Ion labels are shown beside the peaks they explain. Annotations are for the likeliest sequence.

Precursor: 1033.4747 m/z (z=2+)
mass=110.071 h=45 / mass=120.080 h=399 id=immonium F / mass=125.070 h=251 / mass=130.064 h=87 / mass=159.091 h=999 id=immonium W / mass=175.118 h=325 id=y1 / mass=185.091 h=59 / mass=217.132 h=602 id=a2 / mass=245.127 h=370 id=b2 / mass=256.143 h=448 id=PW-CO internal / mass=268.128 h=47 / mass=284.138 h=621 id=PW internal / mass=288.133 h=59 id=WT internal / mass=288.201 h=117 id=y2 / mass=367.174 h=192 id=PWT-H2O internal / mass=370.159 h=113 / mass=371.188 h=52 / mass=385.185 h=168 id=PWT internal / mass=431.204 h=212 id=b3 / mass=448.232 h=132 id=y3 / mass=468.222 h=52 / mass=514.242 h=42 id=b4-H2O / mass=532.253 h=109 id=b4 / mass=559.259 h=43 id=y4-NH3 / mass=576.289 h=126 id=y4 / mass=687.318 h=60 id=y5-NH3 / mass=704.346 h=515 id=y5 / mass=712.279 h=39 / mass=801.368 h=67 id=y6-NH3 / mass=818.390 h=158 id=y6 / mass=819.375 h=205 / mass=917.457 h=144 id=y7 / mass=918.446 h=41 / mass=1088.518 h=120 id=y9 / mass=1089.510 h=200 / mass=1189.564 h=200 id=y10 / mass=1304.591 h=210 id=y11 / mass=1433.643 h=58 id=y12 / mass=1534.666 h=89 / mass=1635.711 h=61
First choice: FPWTTEN[Deamidated]TGNVNQQC[Carbamidomethyl]IR (almost certain)
Chemical formula: C88H132N26O30S
Cleavages seen: 14 of 16
Protein: cGMP-specific 3',5'-cyclic phosphodiesterase (PDE5A, O76074)
Position in protein: 433-449
Neutral mass: 2064.935 Da

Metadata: Species of origin: Homo sapiens. Experimental condition: clinical group: histologically normal; time: adult; material: platelets; extract: basic reversed-phase peptide fractionation; method: basic reversed-phase fractionation, LTQ Orbitrap Velos; fraction: 13. Digestion protease: trypsin. Fragmentation method: HCD.